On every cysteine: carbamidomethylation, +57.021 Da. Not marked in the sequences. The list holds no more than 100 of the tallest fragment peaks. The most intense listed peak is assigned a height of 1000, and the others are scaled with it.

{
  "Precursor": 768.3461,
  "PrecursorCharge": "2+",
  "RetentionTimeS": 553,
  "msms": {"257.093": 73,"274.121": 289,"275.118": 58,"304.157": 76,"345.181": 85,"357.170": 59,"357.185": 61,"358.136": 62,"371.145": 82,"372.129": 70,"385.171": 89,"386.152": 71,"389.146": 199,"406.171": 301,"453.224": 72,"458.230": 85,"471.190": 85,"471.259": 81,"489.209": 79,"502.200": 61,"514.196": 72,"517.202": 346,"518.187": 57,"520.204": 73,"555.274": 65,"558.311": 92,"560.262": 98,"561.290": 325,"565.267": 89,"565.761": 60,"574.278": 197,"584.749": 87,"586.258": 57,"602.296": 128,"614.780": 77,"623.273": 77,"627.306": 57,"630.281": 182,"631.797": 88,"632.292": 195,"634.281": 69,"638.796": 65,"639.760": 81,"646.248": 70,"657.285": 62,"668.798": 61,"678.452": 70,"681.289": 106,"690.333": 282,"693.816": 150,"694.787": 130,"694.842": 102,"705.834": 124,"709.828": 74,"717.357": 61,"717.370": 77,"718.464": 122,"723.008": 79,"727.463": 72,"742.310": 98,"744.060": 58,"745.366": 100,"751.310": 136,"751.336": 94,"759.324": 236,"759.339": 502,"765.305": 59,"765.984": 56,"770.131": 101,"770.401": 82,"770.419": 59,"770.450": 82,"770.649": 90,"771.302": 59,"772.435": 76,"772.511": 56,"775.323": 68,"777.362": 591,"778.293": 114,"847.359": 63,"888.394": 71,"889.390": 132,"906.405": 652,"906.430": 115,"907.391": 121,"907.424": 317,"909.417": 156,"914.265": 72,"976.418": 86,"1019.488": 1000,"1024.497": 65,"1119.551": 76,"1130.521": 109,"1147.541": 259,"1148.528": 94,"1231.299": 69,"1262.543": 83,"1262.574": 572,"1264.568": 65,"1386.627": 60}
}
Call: CLDQLESEKEER (confidence 0.99)
Monoisotopic mass: 1534.6933 Da
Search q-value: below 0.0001
Precursor neutral mass: 1534.678 Da
Peak identities: 274.12 b(2) | 304.16 y(2) | 357.17 LDQ internal | 389.15 b(3) | 489.21 a(4) | 517.20 b(4) | 561.29 y(4) | 565.27 y(9)-H2O(2+) | 565.76 y(9)-NH3(2+) | 574.28 y(9)(2+) | 623.27 y(10)-NH3(2+) | 630.28 b(5) | 631.80 y(10)(2+) | 681.29 b(11)(2+) | 690.33 y(5) | 742.31 b(6)-NH3 | 759.34 b(6) | 777.36 y(6) | 888.39 y(7)-H2O | 889.39 y(7)-NH3 | 906.41 y(7) | 1019.49 y(8) | 1130.52 y(9)-NH3 | 1147.54 y(9) | 1262.57 y(10)

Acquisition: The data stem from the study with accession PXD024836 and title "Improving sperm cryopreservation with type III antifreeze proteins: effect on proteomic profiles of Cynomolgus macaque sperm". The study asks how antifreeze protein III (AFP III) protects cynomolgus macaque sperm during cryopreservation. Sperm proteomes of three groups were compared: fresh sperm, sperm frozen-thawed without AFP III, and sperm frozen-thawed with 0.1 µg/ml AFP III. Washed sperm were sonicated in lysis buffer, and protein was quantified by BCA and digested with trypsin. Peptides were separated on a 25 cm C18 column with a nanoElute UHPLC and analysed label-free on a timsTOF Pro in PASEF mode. The sample: organism: Macaca fascicularis; material: sperm. Peptides were produced with trypsin as the protease. MS instrument: timsTOF Pro.